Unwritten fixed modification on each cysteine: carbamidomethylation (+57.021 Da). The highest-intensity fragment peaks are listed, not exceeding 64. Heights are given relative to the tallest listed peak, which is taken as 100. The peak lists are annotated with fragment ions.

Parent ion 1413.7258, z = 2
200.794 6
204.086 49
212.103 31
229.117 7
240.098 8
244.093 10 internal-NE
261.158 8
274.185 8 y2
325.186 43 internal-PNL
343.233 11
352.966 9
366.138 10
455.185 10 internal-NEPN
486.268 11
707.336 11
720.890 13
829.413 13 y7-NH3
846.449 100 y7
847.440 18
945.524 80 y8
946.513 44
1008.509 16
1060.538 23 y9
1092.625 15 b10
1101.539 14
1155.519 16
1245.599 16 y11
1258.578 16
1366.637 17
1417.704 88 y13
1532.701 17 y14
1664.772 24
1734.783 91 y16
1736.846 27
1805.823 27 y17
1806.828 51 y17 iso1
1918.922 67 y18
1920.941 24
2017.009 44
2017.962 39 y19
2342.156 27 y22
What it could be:
1) LKNEPNLVLAAMDATANDVPSPYQVR	fairly confident, 90%
Elemental formula: C123H200N34O40S | Theoretical neutral mass: 2825.4382 Da | Mass error: -0.4 ppm | Backbone bonds with an ion: 12 of 25 | Observed mass: 2825.437 Da | Residues the ladder does not order: L1-E4, P5-L7, A11-M12, A14-T15, A16-N17, P20-Q24, V25-R26

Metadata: The sample was obtained from Schistosoma mansoni. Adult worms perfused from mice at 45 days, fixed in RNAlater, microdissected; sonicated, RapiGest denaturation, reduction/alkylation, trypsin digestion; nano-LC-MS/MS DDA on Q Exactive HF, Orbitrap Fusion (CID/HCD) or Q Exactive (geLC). Sample details: material: male head; time: adult, 45 days after mouse infection; sex: male. For digestion, trypsin was used.